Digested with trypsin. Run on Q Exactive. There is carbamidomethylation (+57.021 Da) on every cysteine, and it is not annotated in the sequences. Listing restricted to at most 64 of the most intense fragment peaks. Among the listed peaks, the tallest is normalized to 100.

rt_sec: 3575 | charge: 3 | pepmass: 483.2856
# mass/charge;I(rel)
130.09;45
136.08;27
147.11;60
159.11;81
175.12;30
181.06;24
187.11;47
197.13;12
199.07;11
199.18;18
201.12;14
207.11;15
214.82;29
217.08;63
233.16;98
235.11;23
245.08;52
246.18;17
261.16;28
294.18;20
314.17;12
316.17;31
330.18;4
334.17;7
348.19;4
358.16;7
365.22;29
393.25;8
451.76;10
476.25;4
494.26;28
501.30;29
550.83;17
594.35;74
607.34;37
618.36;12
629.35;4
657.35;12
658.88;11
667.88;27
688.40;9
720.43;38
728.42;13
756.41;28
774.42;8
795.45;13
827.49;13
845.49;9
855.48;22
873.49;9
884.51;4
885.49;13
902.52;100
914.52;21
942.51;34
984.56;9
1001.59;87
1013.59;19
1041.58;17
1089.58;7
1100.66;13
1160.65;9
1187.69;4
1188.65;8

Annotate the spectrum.
130.09 y1-NH3
147.11 y1
159.11 int SV-CO
187.11 int SV
197.13 y3++
207.11 int FS-CO
233.16 a2
235.11 int FS
246.18 y2
261.16 b2
316.17 int FSV-H2O
330.18 b3-H2O
334.17 int FSV
348.19 b3
393.25 y3
451.76 y8++
501.30 y9++
550.83 y10++
594.35 y11++
618.36 y5
658.88 y12-H2O++
667.88 y12++
845.49 y7
885.49 y8-NH3
902.52 y8
984.56 y9-NH3
1001.59 y9
1100.66 y10
1187.69 y11

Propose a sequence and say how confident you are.
1. IFSVVGARPQFVK (prob. 99%)

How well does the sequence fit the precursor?
The computed m/z is 483.2855; the error is therefore +0.2 ppm.

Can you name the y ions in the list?
y1, y2, y3, y5, y7, y8, y9, y10, y11 and y12.

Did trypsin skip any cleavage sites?
No, none.

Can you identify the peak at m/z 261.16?
What appears at m/z 261.16 is b2, namely the first 2 residues (IF), charge 1+.